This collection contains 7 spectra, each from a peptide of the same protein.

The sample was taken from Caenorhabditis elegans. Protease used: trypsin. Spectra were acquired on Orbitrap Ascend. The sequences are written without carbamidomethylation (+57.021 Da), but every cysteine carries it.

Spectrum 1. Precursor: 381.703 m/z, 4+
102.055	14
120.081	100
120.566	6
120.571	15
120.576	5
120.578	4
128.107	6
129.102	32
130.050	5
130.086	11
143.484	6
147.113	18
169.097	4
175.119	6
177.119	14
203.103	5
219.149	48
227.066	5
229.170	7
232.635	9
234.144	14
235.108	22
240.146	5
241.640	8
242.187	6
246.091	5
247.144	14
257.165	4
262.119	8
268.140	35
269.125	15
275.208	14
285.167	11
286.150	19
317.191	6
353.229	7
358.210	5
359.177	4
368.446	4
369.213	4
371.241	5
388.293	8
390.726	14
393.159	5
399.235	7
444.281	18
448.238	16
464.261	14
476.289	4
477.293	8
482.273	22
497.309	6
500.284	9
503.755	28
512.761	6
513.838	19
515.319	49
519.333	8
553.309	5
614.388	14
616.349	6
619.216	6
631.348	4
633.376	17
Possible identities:
1) ERITEDFNMLKK (prob. 99%)
Fragment annotation: 147.113: y1 +K, 275.208: y2 +K, 388.293: y3 +L, 519.333: y4 +M, 633.376: y5 +N, 317.191: y5^2, 390.726: y6^2 +F, 448.238: y7^2 +D, 512.761: y8^2 +E, 286.150: b2 +ER, 399.235: b3 +I, 500.284: b4 +T, 129.102: y1-H2O, 130.086: y1-NH3, 616.349: y5-NH3, 503.755: y8-H2O^2, 268.140: b2-H2O, 269.125: b2-NH3, 482.273: b4-H2O, 241.640: b4-H2O^2, 102.055: a1, 371.241: a3, 242.187: internal LK, 246.091: internal NM, 262.119: internal FN, 359.177: internal NML, 393.159: internal FNM, 120.081: immonium F

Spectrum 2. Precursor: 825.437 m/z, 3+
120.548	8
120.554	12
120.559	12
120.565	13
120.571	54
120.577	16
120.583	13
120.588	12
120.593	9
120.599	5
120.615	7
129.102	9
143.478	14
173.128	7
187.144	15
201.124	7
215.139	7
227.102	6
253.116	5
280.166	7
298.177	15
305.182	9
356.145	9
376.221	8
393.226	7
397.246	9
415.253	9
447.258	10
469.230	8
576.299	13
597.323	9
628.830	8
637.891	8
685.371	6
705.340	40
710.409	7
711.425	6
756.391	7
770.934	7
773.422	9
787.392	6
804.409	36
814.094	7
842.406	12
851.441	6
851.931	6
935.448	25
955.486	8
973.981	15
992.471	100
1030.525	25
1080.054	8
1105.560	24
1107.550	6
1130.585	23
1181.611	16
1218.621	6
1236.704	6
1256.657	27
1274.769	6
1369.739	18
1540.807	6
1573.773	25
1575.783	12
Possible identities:
1) ITTVLNMKPEEILGMVEEAAGTK (prob. 99%)
Fragment annotation: 305.182: y3 +GTK, 376.221: y4 +A, 447.258: y5 +A, 576.299: y6 +E, 705.340: y7 +E, 804.409: y8 +V, 935.448: y9 +M, 992.471: y10 +G, 1105.560: y11 +L, 1573.773: y15, 787.392: y15^2, 851.441: y16^2 +K, 973.981: y18^2 +NM, 1030.525: y19^2 +L, 1080.054: y20^2 +V, 1130.585: y21^2 +T, 215.139: b2 +IT, 415.253: b4 +TV, 773.422: b7 +LNM, 1256.657: b11, 628.830: b11^2, 1369.739: b12 +I, 685.371: b12^2, 129.102: y1-H2O, 298.177: b3-H2O, 397.246: b4-H2O, 756.391: b7-NH3, 187.144: a2, 173.128: internal TV-CO, 201.124: internal TV, 227.102: internal PE, 356.145: internal PEE, 469.230: internal PEEI

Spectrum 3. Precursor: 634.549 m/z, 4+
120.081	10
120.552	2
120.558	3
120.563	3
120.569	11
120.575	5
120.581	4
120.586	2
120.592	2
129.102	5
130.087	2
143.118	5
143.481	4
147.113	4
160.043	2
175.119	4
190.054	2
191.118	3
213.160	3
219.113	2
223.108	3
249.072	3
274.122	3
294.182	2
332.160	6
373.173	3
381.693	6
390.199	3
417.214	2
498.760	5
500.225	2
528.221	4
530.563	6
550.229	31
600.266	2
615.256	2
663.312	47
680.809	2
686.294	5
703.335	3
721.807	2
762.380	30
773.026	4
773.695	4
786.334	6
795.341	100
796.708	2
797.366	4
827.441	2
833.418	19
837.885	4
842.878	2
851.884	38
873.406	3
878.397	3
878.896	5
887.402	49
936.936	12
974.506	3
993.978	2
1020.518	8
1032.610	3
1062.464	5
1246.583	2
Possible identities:
1) FADGHSTCTRLNGGDIAVLCQDK (prob. 99%)
Fragment annotation: 147.113: y1 +K, 390.199: y3 +QD, 550.229: y4 +C, 663.312: y5 +L, 332.160: y5^2, 762.380: y6 +V, 381.693: y6^2, 833.418: y7 +A, 417.214: y7^2, 773.026: y21^3, 796.708: y22^3 +A, 219.113: b2 +FA, 528.221: b5 +DGH, 615.256: b6 +S, 680.809: b12^2, 795.341: b15^2 +GGD, 530.563: b15^3, 851.884: b16^2 +I, 887.402: b17^2 +A, 936.936: b18^2 +V, 129.102: y1-H2O, 130.087: y1-NH3, 373.173: y3-NH3, 786.334: b15-H2O^2, 842.878: b16-H2O^2, 878.397: b17-H2O^2, 878.896: b17-NH3^2, 191.118: a2, 500.225: a5, 213.160: internal VL, 274.122: internal LC, 120.081: immonium F

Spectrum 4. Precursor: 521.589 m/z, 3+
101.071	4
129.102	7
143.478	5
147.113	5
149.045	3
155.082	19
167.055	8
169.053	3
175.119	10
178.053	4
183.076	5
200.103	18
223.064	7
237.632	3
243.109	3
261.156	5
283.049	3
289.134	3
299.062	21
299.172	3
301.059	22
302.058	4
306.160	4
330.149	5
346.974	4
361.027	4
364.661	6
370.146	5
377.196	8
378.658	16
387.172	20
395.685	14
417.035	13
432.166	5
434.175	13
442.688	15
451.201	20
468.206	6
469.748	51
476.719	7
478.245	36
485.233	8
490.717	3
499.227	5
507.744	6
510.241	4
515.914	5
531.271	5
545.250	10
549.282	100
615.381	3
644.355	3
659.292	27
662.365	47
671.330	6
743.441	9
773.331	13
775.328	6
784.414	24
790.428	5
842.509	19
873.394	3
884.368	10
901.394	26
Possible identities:
1) CRDLNNQLATAMR (prob. 99%)
Fragment annotation: 175.119: y1 +R, 306.160: y2 +M, 377.196: y3 +A, 478.245: y4 +T, 549.282: y5 +A, 662.365: y6 +L, 790.428: y7 +Q, 432.166: b3 +CRD, 545.250: b4 +L, 659.292: b5 +N, 330.149: b5^2, 773.331: b6 +N, 387.172: b6^2, 901.394: b7 +Q, 451.201: b7^2, 507.744: b8^2 +L, 289.134: y2-NH3, 531.271: y5-H2O, 644.355: y6-H2O, 378.658: b6-NH3^2, 884.368: b7-NH3, 442.688: b7-NH3^2, 499.227: b8-NH3^2, 873.394: a7, 515.914: p-NH3^3, 243.109: internal NQ, 101.071: immonium Q

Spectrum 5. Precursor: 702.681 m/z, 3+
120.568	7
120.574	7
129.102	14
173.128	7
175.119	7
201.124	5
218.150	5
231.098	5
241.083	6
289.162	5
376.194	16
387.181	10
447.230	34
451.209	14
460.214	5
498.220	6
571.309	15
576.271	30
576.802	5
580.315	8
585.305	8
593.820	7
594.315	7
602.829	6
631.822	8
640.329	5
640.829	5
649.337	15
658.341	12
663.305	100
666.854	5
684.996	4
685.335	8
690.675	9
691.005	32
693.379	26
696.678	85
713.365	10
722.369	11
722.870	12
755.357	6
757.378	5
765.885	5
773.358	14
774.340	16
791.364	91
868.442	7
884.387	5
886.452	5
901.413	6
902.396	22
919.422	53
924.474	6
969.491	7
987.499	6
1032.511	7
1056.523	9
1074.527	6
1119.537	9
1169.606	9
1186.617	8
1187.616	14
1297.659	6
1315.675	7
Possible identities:
1) EEKEKELTSLQQSEASNR (prob. 99%)
Fragment annotation: 175.119: y1 +R, 289.162: y2 +N, 376.194: y3 +S, 447.230: y4 +A, 576.271: y5 +E, 663.305: y6 +S, 791.364: y7 +Q, 919.422: y8 +Q, 460.214: y8^2, 1032.511: y9 +L, 1119.537: y10 +S, 924.474: y16^2, 886.452: b7, 987.499: b8 +T, 1074.527: b9 +S, 1187.616: b10 +L, 594.315: b10^2, 1315.675: b11 +Q, 658.341: b11^2, 722.369: b12^2 +Q, 765.885: b13^2 +S, 774.340: y7-NH3, 901.413: y8-H2O, 902.396: y8-NH3, 451.209: y8-H2O^2, 241.083: b2-H2O, 498.220: b4-H2O, 755.357: b6-H2O, 868.442: b7-H2O, 969.491: b8-H2O, 1056.523: b9-H2O, 1169.606: b10-H2O, 585.305: b10-H2O^2, 1297.659: b11-H2O, 649.337: b11-H2O^2, 713.365: b12-H2O^2, 757.378: b13-NH3^2, 231.098: a2, 696.678: p-H2O^3, 173.128: internal SL-CO, 201.124: internal SL, 722.870: b12^2+i

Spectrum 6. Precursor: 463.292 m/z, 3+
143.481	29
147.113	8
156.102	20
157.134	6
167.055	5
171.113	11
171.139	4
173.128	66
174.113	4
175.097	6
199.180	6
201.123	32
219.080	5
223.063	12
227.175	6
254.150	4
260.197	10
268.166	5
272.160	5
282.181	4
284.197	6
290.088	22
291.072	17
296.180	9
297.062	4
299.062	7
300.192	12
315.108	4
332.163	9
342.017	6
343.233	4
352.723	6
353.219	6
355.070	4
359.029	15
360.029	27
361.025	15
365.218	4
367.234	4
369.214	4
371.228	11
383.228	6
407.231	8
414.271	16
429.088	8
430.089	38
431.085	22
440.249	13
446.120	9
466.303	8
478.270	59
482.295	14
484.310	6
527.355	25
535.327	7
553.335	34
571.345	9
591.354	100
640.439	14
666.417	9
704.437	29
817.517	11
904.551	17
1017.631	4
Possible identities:
1) SLVALSLILAM[Oxidation]LK (prob. 99%)
Fragment annotation: 147.113: y1 +K, 260.197: y2 +L, 407.231: y3 +M[Oxidation], 478.270: y4 +A, 591.354: y5 +L, 296.180: y5^2, 704.437: y6 +I, 352.723: y6^2, 817.517: y7 +L, 904.551: y8 +S, 1017.631: y9 +L, 201.123: b2 +SL, 300.192: b3 +V, 371.228: b4 +A, 484.310: b5 +L, 571.345: b6 +S, 414.271: y4-CH4SO, 527.355: y5-CH4SO, 640.439: y6-CH4SO, 282.181: b3-H2O, 353.219: b4-H2O, 466.303: b5-H2O, 553.335: b6-H2O, 666.417: b7-H2O, 173.128: a2, 343.233: a4, 171.113: internal VA, 199.180: internal LI-CO, 219.080: internal AM[Oxidation], 227.175: internal LI, 254.150: internal ALS-H2O, 272.160: internal ALS, 284.197: internal LVA, 332.163: internal LAM[Oxidation]

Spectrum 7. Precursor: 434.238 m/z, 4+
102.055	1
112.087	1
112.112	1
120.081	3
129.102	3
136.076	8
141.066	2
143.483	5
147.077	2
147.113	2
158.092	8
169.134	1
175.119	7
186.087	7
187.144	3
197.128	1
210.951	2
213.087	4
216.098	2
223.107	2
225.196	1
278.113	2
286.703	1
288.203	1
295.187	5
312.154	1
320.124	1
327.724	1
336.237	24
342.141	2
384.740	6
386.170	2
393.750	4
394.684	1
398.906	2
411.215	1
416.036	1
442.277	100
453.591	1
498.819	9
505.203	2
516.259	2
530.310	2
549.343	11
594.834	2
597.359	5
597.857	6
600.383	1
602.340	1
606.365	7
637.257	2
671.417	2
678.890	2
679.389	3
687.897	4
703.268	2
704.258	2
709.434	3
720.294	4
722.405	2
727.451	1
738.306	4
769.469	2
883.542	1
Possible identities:
1) NASSYNTLPDVKLRR (prob. 99%)
Fragment annotation: 175.119: y1 +R, 286.703: y4^2 +KLR, 336.237: y5^2 +V, 393.750: y6^2 +D, 883.542: y7 +P, 442.277: y7^2, 295.187: y7^3, 498.819: y8^2 +L, 549.343: y9^2 +T, 606.365: y10^2 +N, 687.897: y11^2 +Y, 186.087: b2 +NA, 637.257: b6, 738.306: b7 +T, 327.724: y5-NH3^2, 769.469: y6-NH3, 597.359: y10-H2O^2, 597.857: y10-NH3^2, 678.890: y11-H2O^2, 679.389: y11-NH3^2, 722.405: y12-H2O^2, 342.141: b4-H2O, 505.203: b5-H2O, 720.294: b7-H2O, 158.092: a2, 213.087: internal PD, 216.098: internal NT, 278.113: internal YN, 312.154: internal PDV, 709.434: internal PDVKLR, 112.087: immonium R-NH3, 136.076: immonium Y

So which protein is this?
Mitotic chromosome and X-chromosome-associated protein mix-1 (mix-1, Q09591).

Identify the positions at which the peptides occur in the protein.
ITTVLNMKPEEILGMVEEAAGTK (151-173), NASSYNTLPDVKLRR (591-605), CRDLNNQLATAMR (727-739), EEKEKELTSLQQSEASNR (926-943), ERITEDFNMLKK (1021-1032), SLVALSLILAMLK (1106-1118), FADGHSTCTRLNGGDIAVLCQDK (1176-1198).

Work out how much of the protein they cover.
Coverage 9% (117/1244 residues).